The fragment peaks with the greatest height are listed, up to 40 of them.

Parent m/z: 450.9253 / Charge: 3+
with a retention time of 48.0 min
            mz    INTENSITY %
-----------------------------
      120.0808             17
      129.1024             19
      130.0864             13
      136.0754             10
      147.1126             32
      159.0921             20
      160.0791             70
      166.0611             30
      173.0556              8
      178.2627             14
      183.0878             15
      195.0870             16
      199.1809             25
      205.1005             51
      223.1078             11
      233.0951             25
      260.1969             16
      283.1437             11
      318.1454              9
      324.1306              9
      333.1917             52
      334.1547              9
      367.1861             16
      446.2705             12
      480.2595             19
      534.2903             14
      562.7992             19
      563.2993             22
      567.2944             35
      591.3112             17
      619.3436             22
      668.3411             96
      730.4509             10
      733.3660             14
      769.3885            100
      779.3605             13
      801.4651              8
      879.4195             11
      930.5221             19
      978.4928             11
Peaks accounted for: 129.1024 = y1-H2O | 130.0864 = y1-NH3 | 147.1126 = y1 | 199.1809 = a2 | 260.1969 = y2 | 534.2903 = y9++ | 562.7992 = y10++ | 563.2993 = y10++ M+1 | 619.3436 = y11++ | 801.4651 = y7 | 930.5221 = y8
Possible identities:
1) LLGHEVEDVVIK	99%
Elemental formula: C61H103N15O19
Precursor mass error: -1.0 ppm
Matched intensity: 22%
Bond coverage: 7 of 11
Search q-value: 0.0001
From protein: Regulator of nonsense transcripts 1 (Upf1, Q9EPU0)
Residues: 451-462
Taxon: Mus musculus
Likely co-fragmented peptide: MTTSFWK/2 at m/z 450.72, with 233.0951 = b2 | 333.1917 = y2 | 480.2595 = y3 | 567.2944 = y4 | 668.3411 = y5 | 769.3885 = y6

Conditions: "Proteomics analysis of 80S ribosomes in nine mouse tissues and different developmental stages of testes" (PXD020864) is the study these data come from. Derived from Mus musculus. Recorded for this sample: material: kidney; time: adult; extract: 80S ribosome (monosome) proteins. The proteins had been digested by trypsin. Fragmentation was carried out by HCD, with Orbitrap Fusion Lumos as the instrument.